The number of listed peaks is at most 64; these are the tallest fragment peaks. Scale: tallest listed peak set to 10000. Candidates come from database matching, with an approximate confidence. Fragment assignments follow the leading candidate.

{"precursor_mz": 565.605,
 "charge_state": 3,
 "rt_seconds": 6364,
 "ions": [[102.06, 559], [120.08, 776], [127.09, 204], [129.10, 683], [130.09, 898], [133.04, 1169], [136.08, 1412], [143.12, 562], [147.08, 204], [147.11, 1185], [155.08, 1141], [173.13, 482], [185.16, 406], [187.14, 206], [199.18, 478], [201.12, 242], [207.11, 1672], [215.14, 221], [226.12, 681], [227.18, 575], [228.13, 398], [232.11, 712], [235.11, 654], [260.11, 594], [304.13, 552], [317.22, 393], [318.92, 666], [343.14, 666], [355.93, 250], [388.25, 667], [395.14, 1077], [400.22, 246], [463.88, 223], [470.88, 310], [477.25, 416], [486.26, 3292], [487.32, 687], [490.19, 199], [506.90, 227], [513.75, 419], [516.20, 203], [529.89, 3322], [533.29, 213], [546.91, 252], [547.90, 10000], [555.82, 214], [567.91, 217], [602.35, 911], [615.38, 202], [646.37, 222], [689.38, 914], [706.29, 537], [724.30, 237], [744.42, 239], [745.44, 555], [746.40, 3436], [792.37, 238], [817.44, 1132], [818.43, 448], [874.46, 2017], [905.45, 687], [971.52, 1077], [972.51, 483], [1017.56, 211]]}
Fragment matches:
- 147.11: y1
- 317.22: y3
- 388.25: y4
- 487.32: y5
- 602.35: y6
- 689.38: y7
- 746.40: y8
- 817.44: y9
- 874.46: y10
- 971.52: y11
- 486.26: y11²⁺
- 235.11: b2
- 395.14: b3
- 724.30: b6
- 129.10: y1-H2O
- 130.09: y1-NH3
- 400.22: y9-H2O²⁺
- 477.25: y11-H2O²⁺
- 706.29: b6-H2O
- 207.11: a2
- 127.09: internal PG-CO
- 155.08: internal PG
- 173.13: internal VT-CO
- 201.12: internal VT
- 226.12: internal PGA
- 228.13: internal VAG
- 232.11: internal C[+57.0215]V-CO
- 260.11: internal C[+57.0215]V
- 102.06: Imm-E
- 133.04: Imm-C(cam)
- 136.08: Imm-Y
Sequences that fit:
1. AYC[+57.0215]VTEPGAGSDVAGIK, 99%
Modified residues: carbamidomethylation on C3
Elemental formula: C72H115N19O26S
Monoisotopic mass: 1693.7981 Da
Protein: Medium-chain specific acyl-CoA dehydrogenase, mitochondrial (ACADM, P11310)
Residues whose order the peaks leave open: A1-Y2, V4-E6, G15-I16

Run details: Taxonomy: Homo sapiens. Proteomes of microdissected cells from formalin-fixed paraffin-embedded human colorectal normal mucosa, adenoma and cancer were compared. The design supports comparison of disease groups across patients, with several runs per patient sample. Recorded for this sample: material: colorectal tissue, microdissected cells (FFPE); clinical group: normal mucosa. Tandem mass spectra were obtained by HCD.